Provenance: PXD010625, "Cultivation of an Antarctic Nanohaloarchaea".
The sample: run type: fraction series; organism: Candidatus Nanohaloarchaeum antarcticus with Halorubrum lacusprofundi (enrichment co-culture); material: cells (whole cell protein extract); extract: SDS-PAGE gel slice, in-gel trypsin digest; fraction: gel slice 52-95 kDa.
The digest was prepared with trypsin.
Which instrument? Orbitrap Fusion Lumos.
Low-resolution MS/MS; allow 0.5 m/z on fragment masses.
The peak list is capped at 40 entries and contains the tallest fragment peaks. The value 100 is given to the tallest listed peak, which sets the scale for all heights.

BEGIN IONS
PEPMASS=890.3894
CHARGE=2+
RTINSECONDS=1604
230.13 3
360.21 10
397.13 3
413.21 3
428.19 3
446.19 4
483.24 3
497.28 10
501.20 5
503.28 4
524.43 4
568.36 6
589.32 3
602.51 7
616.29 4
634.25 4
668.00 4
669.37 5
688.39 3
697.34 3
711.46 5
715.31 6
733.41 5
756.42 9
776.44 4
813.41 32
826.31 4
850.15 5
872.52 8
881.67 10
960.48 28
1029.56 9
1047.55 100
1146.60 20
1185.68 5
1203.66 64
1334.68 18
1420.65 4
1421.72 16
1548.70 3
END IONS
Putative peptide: GGDESMGVSFGSTAHGAGR
Probability: 0.99
Next best: none
Modified residues: none
Monoisotopic mass: 1778.7642 Da
Mass error: +0.0 ppm
Bond coverage: 14 of 18
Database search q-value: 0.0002
Precursor neutral mass: 1778.764 Da
Stretches of unproven order: G1-D3, G16-A17, G18-R19
Peak assignments:
y4: 360.21
y5: 497.28
y6: 568.36
y7: 669.37
y8: 756.42
y9: 813.41
y10: 960.48
y11: 1047.55
y11²⁺: 524.43
y12: 1146.60
y13: 1203.66
y13²⁺: 602.51
y14: 1334.68
y14²⁺: 668.00
y15: 1421.72
y15²⁺: 711.46
b3: 230.13
b5: 446.19
b7: 634.25
b8: 733.41
b15: 1420.65
b17: 1548.70
y11-H2O: 1029.56
y13-H2O: 1185.68
b5-H2O: 428.19
b7-H2O: 616.29
b8-H2O: 715.31
precursor-H2O²⁺: 881.67